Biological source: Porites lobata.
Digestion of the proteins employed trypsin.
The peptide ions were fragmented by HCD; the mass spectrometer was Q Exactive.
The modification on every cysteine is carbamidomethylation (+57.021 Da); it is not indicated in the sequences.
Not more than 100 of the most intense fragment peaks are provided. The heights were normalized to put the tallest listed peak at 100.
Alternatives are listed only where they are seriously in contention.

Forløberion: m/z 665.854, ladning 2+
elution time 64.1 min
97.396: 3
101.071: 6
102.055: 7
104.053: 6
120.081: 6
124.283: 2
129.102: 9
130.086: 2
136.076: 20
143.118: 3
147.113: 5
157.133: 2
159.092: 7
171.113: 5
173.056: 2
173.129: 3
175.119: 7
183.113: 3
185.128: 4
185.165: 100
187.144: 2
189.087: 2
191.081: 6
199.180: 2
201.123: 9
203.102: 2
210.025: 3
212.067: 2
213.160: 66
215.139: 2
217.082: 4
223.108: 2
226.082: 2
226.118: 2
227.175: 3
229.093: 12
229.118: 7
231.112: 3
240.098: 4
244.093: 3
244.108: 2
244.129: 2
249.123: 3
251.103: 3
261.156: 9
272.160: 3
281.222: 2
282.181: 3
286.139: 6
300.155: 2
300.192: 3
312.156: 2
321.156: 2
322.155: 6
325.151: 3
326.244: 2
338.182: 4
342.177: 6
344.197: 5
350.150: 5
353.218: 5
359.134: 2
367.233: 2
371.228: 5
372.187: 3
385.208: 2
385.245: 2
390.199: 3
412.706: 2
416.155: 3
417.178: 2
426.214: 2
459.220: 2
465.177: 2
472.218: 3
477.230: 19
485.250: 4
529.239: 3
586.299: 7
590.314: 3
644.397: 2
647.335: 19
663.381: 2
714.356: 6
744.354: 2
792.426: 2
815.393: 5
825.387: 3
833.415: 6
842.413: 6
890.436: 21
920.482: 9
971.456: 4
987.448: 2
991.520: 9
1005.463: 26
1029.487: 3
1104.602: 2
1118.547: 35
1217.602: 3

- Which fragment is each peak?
  147.113 = y(1) | 261.156 = y(2) | 390.199 = y(3) | 477.230 = y(4) | 590.314 = y(5) | 647.335 = y(6) | 833.415 = y(7) | 890.436 = y(8) | 1005.463 = y(9) | 1118.547 = y(10) | 213.160 = b(2) | 326.244 = b(3) | 129.102 = y(1)-H2O | 130.086 = y(1)-NH3 | 244.129 = y(2)-NH3 | 372.187 = y(3)-H2O | 459.220 = y(4)-H2O | 987.448 = y(9)-H2O | 185.165 = a(2) | 143.118 = internal GI-CO | 171.113 = internal GI | 173.056 = internal DG | 173.129 = internal IS-CO | 183.113 = internal IS-H2O | 189.087 = internal SE-CO | 201.123 = internal IS | 217.082 = internal SE | 226.082 = internal EN-H2O | 229.118 = internal ID | 244.093 = internal EN | 244.108 = internal GW | 286.139 = internal IDG | 359.134 = internal DGW | 385.208 = internal VIDG | 416.155 = internal DGWG | 472.218 = internal IDGW | 102.055 = imm(E) | 159.092 = imm(W)

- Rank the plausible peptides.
  IVIDGWGISENK, probability 0.99

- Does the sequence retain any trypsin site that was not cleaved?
  No site was missed.